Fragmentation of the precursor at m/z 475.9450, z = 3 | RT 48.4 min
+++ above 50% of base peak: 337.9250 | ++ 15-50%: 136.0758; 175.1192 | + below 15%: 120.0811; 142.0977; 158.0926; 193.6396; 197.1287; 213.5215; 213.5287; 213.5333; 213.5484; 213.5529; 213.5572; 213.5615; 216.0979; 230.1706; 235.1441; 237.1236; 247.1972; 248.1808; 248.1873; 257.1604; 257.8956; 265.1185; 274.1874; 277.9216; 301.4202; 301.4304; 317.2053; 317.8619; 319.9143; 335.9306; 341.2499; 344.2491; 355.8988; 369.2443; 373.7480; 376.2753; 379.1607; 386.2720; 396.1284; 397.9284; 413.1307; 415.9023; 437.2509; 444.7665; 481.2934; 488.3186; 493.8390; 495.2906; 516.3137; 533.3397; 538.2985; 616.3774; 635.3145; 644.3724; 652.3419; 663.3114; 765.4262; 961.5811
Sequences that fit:
* [+229.1629]-RFQINTYVR (99%)
Theoretical neutral mass: 1424.8091 Da
Backbone bonds with an ion: 8 of 8
Protein: Lysosome membrane protein 2 (Scarb2, O35114)
Protein positions: 382-390
Organism: Mus musculus
Measured neutral mass: 1424.813 Da
Fragment matches: 175.1192 [y1], 274.1874 [y2], 437.2509 [y3], 538.2985 [y4], 652.3419 [y5], 765.4262 [y6], 386.2720 [b1], 193.6396 [b1++], 533.3397 [b2], 444.7665 [b5++], 495.2906 [b6++], 158.0926 [y1-NH3], 257.1604 [y2-NH3], 635.3145 [y5-NH3], 516.3137 [b2-NH3], 644.3724 [b3-NH3], 379.1607 [internal-NTY], 120.0811 [imm(F)], 136.0758 [imm(Y)], 230.1706 [cleaved tag]

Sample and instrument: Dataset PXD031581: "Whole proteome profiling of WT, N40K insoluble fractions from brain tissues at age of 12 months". The analysed material came from Mus musculus. Sample details: run type: fraction series; material: hippocampus; time: 12 months of age; extract: RIPA-insoluble fraction (8 M urea, 2% SDS); tmt mix: wild type and N40K transgenic; fraction: 15. The proteins were cleaved with trypsin. Acquired on Q Exactive HF with HCD.